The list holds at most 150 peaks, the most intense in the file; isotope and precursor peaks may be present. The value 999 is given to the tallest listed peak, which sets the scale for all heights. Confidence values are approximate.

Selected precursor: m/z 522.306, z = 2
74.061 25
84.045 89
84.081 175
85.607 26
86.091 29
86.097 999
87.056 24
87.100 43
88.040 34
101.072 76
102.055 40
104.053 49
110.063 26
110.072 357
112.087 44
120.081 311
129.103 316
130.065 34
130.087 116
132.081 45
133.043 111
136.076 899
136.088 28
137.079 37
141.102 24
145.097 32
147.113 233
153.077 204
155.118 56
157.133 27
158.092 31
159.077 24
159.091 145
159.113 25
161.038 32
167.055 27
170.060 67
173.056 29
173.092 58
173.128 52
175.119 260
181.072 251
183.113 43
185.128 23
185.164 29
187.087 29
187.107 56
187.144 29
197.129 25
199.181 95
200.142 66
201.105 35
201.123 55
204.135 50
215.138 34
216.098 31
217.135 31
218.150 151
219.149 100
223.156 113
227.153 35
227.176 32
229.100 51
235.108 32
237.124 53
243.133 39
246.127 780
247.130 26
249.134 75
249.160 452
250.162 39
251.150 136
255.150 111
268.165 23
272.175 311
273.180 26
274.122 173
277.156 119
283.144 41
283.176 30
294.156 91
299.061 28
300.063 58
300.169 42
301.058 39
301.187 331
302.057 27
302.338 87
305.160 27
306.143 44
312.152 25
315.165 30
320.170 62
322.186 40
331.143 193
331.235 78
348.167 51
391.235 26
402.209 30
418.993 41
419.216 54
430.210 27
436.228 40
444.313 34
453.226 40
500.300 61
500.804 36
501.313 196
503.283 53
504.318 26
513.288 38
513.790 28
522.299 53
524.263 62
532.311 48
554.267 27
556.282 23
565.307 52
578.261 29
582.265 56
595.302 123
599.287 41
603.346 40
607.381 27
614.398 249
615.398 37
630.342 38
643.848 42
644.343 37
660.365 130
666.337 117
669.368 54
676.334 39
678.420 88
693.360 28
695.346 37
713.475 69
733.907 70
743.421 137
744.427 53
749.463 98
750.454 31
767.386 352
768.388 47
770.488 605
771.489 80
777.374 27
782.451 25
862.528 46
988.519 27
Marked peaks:
| m/z | ion |
|---|---|
| 175.119 | y1 |
| 501.313 | y5 |
| 614.398 | y6 |
| 770.488 | y8 |
| 274.122 | b2 |
| 331.143 | b3 |
| 430.210 | b4 |
| 158.092 | y1-NH3 |
| 133.043 | a1 |
| 246.127 | a2 |
| 86.097 | immonium L/I |
| 112.087 | immonium R-NH3 |
| 87.100 | immonium L/I iso1 |
| 247.130 | a2 iso1 |
| 615.398 | y6 iso1 |
| 771.489 | y8 iso1 |
Match: C(+57.02)IGVLGGLVR 99%
Modifications: carbamidomethylation on C1; Chemical formula: C45H82N14O12S; Theoretical neutral mass: 1042.5957 Da; Intensity explained: 27%; Protein's organism: Giardia duodenalis; Neutral mass: 1042.597 Da; Residues whose order the peaks leave open: C1-I2, G6-V9

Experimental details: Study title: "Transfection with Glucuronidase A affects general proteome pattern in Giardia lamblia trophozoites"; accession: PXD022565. Organism: Giardia duodenalis assemblage B. The proteins underwent trypsin digestion. Instrument = Q Exactive HF; fragmentation = HCD.